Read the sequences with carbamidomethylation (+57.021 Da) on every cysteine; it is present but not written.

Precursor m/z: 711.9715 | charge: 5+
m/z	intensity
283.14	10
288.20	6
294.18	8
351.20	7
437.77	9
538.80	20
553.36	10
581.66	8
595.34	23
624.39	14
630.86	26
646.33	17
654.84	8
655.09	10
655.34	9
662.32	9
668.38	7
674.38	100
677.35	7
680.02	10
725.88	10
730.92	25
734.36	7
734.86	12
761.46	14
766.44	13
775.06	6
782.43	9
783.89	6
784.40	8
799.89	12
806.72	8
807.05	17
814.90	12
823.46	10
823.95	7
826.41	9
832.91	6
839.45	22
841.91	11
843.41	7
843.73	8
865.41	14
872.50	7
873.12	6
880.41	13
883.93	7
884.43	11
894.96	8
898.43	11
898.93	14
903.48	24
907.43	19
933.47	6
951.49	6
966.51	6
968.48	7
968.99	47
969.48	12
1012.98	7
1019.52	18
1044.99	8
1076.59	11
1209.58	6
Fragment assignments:
ion	m/z
PNA internal	283.14
y2	288.20
y7^2	437.77
y9^2	538.80
y4	553.36
y16^3	581.66
y10^2	595.34
y5	624.39
y11^2	630.86
y12^2	674.38
b12^2	677.35
y13^2	730.92
y14^2	766.44
b14^2	784.40
y15^2	823.46
b15-H2O^2	832.91
b15^2	841.91
b16-H2O^2	898.43
b16-H2O^2 13C	898.93
b16^2	907.43
b18^2	1012.98
y9	1076.59
Best match: K[Hex]VADALTNAVAHVDDMPNALSALSDLHAHKLR
How sure: 0.45
Observed mass: 3554.821 Da

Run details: The sample was taken from Homo sapiens. Conditions of this sample: material: healthy skin; clinical group: healthy volunteer. enzyme=trypsin. Instrument: Q Exactive (fragmentation by HCD).